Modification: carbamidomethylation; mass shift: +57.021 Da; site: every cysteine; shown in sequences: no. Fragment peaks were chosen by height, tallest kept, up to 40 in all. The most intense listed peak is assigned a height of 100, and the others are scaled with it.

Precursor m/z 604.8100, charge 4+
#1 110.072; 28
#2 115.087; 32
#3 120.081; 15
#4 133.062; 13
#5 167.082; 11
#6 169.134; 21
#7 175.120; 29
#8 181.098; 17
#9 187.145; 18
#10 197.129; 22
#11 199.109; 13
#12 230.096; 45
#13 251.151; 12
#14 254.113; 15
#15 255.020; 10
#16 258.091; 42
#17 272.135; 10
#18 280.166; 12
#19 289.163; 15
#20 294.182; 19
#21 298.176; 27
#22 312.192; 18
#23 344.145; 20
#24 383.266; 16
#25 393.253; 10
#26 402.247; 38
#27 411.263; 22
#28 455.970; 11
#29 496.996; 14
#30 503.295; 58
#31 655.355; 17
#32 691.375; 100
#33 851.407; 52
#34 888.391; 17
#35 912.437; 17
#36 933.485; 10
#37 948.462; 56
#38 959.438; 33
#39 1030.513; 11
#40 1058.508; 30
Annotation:
ion	m/z
y1 +R	175.12
y2 +N	289.16
y3 +I	402.25
y4 +T	503.30
y6 +ST	691.38
y7 +C	851.41
y8 +P	948.46
b2 +VP	197.13
b3 +T	298.18
b4 +L	411.26
b9	933.49
y2-NH3	272.14
b3-H2O	280.17
b4-H2O	393.25
a2	169.13
a4	383.27
int. PT-H2O	181.10
int. PT	199.11
int. PC-CO	230.10
int. HL	251.15
int. PC	258.09
int. PTL-H2O	294.18
int. PTL	312.19
imm. H	110.07
Potential peptides:
- VPTLPNSSHHLDAVPCSTTINR 99%
Modifications: only the fixed ones
Molecular formula: C102H166N32O34S
Theoretical neutral mass: 2415.1965 Da
Error: +6.0 ppm
Source protein: SWI/SNF-related matrix-associated actin-dependent regulator of chromatin subfamily B member 1 (SMARCB1, Q12824)
Measured neutral mass: 2415.211 Da

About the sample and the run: Taxon: Homo sapiens. Recorded for this sample: strain: HEK293T; material: cells; method: Q Exactive, data-dependent MS/MS. Fragmentation type: HCD.